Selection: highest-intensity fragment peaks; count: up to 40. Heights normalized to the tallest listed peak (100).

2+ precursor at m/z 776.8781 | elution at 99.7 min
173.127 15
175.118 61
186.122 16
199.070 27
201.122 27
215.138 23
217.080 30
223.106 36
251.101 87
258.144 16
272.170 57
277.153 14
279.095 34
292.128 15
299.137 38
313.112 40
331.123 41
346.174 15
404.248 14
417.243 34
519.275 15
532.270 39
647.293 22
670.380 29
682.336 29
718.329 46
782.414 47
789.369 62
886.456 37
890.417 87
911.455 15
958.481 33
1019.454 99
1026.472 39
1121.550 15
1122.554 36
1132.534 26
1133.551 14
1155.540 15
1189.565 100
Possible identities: {"YSLGLETAADDIER": "very high, 99%"}
Chemical formula: C66H105N17O26
Theoretical neutral mass: 1551.7417 Da
Error: -0.0 ppm
Bonds covered: 11 of 13
Precursor neutral mass: 1551.742 Da
Annotated peaks: int. SL-CO 173.13, y1 175.12, int. SL 201.12, a2 223.11, b2 251.10, int. SLG 258.14, b3-H2O 346.17, y3 417.24, y4 532.27, y5 647.29, y6 718.33, y7 789.37, y8 890.42, y9 1019.45, y10 1132.53, y11 1189.57

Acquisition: The enzyme used for digestion was trypsin. Instrument of acquisition: Q Exactive.